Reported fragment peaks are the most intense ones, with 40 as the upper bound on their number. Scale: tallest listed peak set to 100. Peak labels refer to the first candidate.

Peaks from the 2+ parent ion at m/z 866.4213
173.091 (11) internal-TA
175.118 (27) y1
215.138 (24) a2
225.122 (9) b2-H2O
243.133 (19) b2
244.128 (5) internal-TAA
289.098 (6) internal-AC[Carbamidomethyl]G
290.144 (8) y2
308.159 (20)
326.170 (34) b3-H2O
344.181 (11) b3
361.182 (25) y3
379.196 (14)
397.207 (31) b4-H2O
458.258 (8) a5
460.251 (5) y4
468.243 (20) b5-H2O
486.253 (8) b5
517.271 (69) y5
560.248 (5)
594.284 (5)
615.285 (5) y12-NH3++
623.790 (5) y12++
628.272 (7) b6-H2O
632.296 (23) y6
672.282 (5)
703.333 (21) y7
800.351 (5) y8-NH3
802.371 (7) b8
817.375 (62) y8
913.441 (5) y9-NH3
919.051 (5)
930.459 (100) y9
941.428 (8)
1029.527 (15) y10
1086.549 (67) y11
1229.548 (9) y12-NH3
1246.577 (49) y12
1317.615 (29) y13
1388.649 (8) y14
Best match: ELTAAC[Carbamidomethyl]GVLNADGVADR
Reliability: 0.99
Modified residues: carbamidomethylation on C6
Elemental formula: C70H118N22O27S
Monoisotopic mass: 1730.8257 Da
Backbone bonds with an ion: 15 of 16
Source protein: Alkyl hydroperoxide reductase C (MSMEG_4891, A0R1V9)
Organism: Mycolicibacterium smegmatis

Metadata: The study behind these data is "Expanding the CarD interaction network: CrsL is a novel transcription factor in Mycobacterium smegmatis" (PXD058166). This sample is of Mycolicibacterium smegmatis origin. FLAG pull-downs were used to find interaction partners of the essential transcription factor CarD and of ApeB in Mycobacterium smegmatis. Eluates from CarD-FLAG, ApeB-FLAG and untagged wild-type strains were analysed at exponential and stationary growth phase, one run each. Recorded for this sample: material: cells; genotype: CarD-FLAG; treatment: anhydrotetracycline induction; dose: 1 ng/mL anhydrotetracycline; time: stationary phase (24 h); medium: Middlebrook 7H9 with 0.2% glycerol and 0.05% Tween 80; extract: anti-FLAG immunoprecipitation eluate. The proteins were cleaved with trypsin. Data were collected with HCD fragmentation on Orbitrap Fusion Lumos.